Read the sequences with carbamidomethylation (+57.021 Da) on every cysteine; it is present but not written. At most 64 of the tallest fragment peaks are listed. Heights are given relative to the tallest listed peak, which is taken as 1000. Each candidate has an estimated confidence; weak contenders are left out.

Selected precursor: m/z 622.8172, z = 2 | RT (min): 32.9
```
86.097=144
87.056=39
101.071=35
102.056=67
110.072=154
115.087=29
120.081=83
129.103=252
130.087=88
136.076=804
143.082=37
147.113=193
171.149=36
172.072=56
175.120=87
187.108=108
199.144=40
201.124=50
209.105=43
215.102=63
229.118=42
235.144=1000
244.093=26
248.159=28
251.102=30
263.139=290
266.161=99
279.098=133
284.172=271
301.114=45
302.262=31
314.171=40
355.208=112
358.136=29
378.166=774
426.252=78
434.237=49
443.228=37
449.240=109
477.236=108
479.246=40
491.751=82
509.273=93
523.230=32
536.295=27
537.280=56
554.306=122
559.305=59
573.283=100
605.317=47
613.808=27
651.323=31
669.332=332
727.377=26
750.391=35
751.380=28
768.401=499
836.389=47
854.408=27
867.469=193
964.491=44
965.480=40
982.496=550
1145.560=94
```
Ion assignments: 235.144 a2+, 136.076 imm(Y), 378.166 b3+, 982.496 y9+, 768.401 y7+, 669.332 y6+, 263.139 b2+, 284.172 y2+, 129.103 y1-H2O+, 147.113 y1+, 867.469 y8+, 110.072 imm(H), 279.098 internal YD, 554.306 y5+, 355.208 y3+, 449.240 a4+, 187.108 internal DV-CO, 477.236 b4+, 573.283 y10++, 266.161 y2-H2O+, 1145.560 y10+, 130.087 y1-NH3+, 491.751 y9++, 215.102 internal DV, 537.280 y5-NH3+, 434.237 y8++, 964.491 y9-H2O+, 209.105 internal AH, 199.144 internal VV, 314.171 internal DVV, 143.082 internal AA, 171.149 internal VV-CO, 750.391 y7-H2O+, 101.071 imm(Q), 651.323 y6-H2O+, 251.102 internal YD-CO, 115.087 internal AA-CO, 751.380 y7-NH3+, 613.808 precursor-H2O++, 244.093 internal DQ
Peptide: VYDVVDQAAHK (near certain)
Mods: none
Explained intensity: 85%
Protein's organism: Ectocarpus siliculosus
Observed mass: 1243.620 Da
Order not fixed by the main ion series: Q7-A8

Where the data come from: The material is from Ectocarpus siliculosus. Digest: trypsin. Mass spectrometer: Q Exactive HF-X. Fragmentation method: HCD.